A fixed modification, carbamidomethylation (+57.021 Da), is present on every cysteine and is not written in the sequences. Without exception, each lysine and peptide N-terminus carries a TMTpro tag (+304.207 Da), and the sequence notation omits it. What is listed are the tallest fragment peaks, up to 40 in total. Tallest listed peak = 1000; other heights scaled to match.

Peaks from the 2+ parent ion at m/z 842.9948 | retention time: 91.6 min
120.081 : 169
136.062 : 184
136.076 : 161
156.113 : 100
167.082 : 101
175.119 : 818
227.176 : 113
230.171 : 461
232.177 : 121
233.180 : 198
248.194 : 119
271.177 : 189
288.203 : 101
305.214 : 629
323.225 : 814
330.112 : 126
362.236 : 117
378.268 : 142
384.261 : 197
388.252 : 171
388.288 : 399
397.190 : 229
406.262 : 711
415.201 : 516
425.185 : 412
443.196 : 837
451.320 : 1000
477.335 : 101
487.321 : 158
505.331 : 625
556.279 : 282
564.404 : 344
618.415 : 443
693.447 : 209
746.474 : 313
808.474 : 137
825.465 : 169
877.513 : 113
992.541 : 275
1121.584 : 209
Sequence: TVLQMDELK
Confidence: 99%
Modified residues: only the fixed ones | Share of listed intensity explained: 43% | Bonds covered: 8 of 8 | Measured neutral mass: 1683.975 Da | Order taken from the database: none
Matched peaks:
whole tag 305.214
a(1) 378.268
b(1) 406.262
y(1) 451.320
a(2) 477.335
b(2)-H2O 487.321
b(2) 505.331
y(2) 564.404
b(3) 618.415
y(3) 693.447
b(4) 746.474
y(4) 808.474
b(5) 877.513
b(6) 992.541
b(7) 1121.584

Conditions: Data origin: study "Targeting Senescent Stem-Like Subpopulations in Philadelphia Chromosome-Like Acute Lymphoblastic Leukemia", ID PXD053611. Sample source (organism): Mus musculus. The sample: run type: fraction series; material: leukemia cells from xenograft; health: CRLF2-rearranged Ph-like B-cell acute lymphoblastic leukemia; treatment: ruxolitinib in vivo; extract: TiO2 phosphopeptide enrichment; mixed channels: ruxolitinib 0, 3, 7, 28, 56 days in two xenograft models; fraction: 20. The sample was digested using trypsin. The peptide ions were fragmented by HCD; the mass spectrometer was Q Exactive HF.